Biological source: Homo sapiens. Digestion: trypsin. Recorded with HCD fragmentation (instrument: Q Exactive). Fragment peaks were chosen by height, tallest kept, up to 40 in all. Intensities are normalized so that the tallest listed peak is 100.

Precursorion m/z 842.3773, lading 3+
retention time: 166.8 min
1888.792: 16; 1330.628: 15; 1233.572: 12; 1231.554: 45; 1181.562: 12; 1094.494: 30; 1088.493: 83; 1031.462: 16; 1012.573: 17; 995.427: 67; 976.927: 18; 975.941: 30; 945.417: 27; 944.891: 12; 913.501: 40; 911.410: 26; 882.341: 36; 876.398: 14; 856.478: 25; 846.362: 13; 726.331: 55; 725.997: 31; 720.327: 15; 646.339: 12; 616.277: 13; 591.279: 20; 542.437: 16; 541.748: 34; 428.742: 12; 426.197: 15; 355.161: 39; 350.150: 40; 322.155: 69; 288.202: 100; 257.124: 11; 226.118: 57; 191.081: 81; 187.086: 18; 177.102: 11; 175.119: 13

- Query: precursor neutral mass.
  First m/z − 1.00728, then × 3: 2524.110 Da.

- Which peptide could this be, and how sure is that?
  YWPQEAGEYAVHVLC[Methylthio]NSEDIR (prob. 0.99)

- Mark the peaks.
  [(175.12, "y1"), (288.20, "y2"), (882.34, "y7"), (995.43, "y8"), (1094.49, "y9"), (1231.55, "y10"), (616.28, "y10 2+"), (1330.63, "y11"), (911.41, "y16 2+"), (975.94, "y17 2+"), (1088.49, "y19 2+"), (726.00, "y19 3+"), (350.15, "b2"), (322.16, "a2"), (226.12, "int. PQ"), (355.16, "int. PQE"), (426.20, "int. PQEA"), (726.33, "y19 3+ isotope")]